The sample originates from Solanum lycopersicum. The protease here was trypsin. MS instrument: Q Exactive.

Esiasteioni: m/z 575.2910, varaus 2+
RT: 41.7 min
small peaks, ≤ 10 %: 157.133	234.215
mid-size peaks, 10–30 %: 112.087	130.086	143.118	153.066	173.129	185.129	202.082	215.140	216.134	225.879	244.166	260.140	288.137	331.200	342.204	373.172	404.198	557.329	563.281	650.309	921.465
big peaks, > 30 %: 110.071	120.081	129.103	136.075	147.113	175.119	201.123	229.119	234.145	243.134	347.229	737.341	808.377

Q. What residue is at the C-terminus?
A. That is arginine (R).

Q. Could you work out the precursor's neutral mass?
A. Mass (neutral) 1148.567 Da, computed as (m/z − 1.00728) × 2.

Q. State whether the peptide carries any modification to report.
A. No reportable modification.

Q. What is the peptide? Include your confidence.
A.
1. DLLASSTTEGR 99%

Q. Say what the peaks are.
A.
ion	m/z
b2+	229.119
a2+	201.123
y8+	808.377
y7+	737.341
y1+	175.119
y9+	921.465
b3+	342.204
y6+	650.309
y5+	563.281
int. LA	185.129
imm(R-NH3)	112.087
int. LA-CO	157.133

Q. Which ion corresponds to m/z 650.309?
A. The peak at m/z 650.309 is the ion y6+, which here means the last 6 residues (STTEGR), charge 1+.